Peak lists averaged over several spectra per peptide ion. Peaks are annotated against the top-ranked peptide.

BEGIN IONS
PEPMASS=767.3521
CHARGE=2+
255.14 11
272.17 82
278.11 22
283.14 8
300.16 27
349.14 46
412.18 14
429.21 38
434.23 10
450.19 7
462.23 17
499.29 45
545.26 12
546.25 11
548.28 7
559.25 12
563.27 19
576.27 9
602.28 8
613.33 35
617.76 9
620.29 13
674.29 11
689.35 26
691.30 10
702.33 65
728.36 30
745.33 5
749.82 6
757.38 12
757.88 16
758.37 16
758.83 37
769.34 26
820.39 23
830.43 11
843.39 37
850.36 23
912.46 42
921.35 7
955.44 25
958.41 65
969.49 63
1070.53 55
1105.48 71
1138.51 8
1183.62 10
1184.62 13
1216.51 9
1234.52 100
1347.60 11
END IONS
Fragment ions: 499.29 (y4), 613.33 (y5), 728.36 (y6), 843.39 (y7), 958.41 (y8), 1105.48 (y9), 1234.52 (y10), 617.76 (y10 2+), 1347.60 (y11), 300.16 (b2), 429.21 (b3), 576.27 (b4), 691.30 (b5), 921.35 (b7), 1216.51 (y10-H2O), 272.17 (a2), 548.28 (a4), 758.83 (precursor-NH3 2+)
Suggested sequence: WIEFDDDNPNIR
Match confidence: 0.99
Bond coverage: 8 of 11; Order not shown by the fragments: P9-R12

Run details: Species sampled: Zea mays. Precursor fragmentation: CID.